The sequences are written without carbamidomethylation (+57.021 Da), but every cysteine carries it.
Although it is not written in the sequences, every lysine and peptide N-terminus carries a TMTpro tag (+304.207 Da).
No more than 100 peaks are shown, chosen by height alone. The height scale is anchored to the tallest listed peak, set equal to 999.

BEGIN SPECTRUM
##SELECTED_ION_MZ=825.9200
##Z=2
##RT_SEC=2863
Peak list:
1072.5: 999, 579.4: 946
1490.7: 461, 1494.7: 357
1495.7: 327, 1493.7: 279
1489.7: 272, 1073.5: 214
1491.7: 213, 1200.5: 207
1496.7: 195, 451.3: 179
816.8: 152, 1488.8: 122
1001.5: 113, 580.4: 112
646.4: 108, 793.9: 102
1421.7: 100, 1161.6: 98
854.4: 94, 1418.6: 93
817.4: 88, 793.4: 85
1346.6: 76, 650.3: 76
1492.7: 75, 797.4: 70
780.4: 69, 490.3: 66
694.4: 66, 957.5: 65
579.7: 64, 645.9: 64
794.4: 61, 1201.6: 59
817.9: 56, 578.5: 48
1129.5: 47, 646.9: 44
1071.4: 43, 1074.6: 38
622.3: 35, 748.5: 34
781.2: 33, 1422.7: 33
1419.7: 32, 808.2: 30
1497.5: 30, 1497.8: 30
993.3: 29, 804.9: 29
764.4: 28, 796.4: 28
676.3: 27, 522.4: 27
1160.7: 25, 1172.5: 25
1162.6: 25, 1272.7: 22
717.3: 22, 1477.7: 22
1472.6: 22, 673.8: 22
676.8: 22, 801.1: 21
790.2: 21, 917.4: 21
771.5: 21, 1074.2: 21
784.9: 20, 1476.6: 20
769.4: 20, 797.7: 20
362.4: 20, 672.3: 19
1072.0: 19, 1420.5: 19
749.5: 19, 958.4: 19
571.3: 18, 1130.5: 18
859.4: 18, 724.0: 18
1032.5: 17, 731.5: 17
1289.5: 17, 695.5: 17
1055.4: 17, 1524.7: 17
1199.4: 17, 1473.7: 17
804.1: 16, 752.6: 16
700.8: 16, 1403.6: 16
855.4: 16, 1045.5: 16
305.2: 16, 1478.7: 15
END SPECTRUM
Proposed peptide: GQCFCDGAK (99%)
Modifications: only the fixed ones | Error: +6.3 ppm | Explained intensity: 45% | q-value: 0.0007 | Precursor neutral mass: 1649.825 Da
Explained peaks: 451.3 is y(1), 490.3 is b(2), 522.4 is y(2), 579.4 is y(3), 622.3 is a(3), 650.3 is b(3), 676.3 is y(4)-H2O, 694.4 is y(4), 695.5 is y(4) 13C, 769.4 is a(4), 780.4 is b(4)-NH3, 797.4 is b(4), 816.8 is parent-H2O++, 854.4 is y(5), 855.4 is y(5) 13C, 957.5 is b(5), 958.4 is b(5) 13C, 1001.5 is y(6), 1072.5 is b(6), 1073.5 is b(6) 13C, 1129.5 is b(7), 1130.5 is b(7) 13C, 1161.6 is y(7), 1162.6 is y(7) 13C, 1172.5 is a(8), 1200.5 is b(8), 1201.6 is b(8) 13C

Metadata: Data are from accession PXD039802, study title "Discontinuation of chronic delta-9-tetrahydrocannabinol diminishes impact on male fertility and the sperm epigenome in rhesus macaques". Derived from Macaca mulatta. Experimental condition: run type: fraction series; material: seminal fluid; mixed conditions: pre-THC, moderate THC, heavy THC and post-discontinuation samples plus pooled reference. Peptides were produced with trypsin as the protease. The instrument was Orbitrap Fusion. Fragment m/z values are accurate only to about 0.5.